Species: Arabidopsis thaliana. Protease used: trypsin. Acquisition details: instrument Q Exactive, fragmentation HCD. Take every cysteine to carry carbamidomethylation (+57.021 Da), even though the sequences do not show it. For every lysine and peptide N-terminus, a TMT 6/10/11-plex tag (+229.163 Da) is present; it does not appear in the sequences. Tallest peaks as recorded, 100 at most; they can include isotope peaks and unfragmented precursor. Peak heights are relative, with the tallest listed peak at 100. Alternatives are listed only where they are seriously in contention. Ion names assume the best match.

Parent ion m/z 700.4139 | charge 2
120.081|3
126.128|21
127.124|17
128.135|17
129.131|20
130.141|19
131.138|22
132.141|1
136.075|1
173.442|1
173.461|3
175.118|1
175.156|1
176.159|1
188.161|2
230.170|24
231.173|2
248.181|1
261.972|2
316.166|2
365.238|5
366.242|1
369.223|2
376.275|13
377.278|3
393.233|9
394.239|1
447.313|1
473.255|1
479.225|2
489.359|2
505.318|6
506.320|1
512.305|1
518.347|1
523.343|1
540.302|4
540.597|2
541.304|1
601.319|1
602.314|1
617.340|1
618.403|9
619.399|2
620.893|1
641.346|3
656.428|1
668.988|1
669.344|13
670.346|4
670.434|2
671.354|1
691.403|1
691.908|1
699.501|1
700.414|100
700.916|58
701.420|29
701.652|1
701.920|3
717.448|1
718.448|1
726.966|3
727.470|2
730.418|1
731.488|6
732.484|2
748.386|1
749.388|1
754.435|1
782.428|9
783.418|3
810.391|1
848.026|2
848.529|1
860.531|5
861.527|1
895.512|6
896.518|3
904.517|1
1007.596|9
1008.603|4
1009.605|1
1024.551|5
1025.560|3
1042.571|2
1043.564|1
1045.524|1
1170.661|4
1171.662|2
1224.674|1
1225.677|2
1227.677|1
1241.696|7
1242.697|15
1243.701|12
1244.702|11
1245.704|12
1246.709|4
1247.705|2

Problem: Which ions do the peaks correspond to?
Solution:
m/z 120.081: imm. F
m/z 126.128: tag reporter
m/z 127.124: tag reporter
m/z 128.135: tag reporter
m/z 129.131: tag reporter
m/z 130.141: tag reporter
m/z 131.138: tag reporter
m/z 132.141: tag reporter iso1
m/z 136.075: imm. Y
m/z 230.170: whole tag
m/z 231.173: whole tag iso1
m/z 365.238: a(1)
m/z 366.242: a(1) iso1
m/z 376.275: y(1)
m/z 377.278: y(1) iso1
m/z 393.233: b(1)
m/z 394.239: b(1) iso1
m/z 505.318: y(2)
m/z 506.320: y(2) iso1
m/z 512.305: a(2)
m/z 540.302: b(2)
m/z 541.304: b(2) iso1
m/z 618.403: y(3)
m/z 641.346: a(3)
m/z 669.344: b(3)
m/z 670.346: b(3) iso1
m/z 671.354: b(3) iso2
m/z 691.403: prec-18^2+
m/z 691.908: prec-17^2+
m/z 700.414: prec^2+
m/z 700.916: prec^2+ iso1
m/z 701.420: prec^2+ iso2
m/z 701.920: prec^2+ iso3
m/z 731.488: y(4)
m/z 754.435: a(4)
m/z 782.428: b(4)
m/z 860.531: y(5)
m/z 861.527: y(5) iso1
m/z 895.512: b(5)
m/z 896.518: b(5) iso1
m/z 1007.596: y(6)
m/z 1008.603: y(6) iso1
m/z 1009.605: y(6) iso2
m/z 1024.551: b(6)
m/z 1025.560: b(6) iso1

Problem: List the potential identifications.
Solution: {"YFEILEK": 0.99}

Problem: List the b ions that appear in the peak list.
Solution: b1, b2, b3, b4, b5 and b6.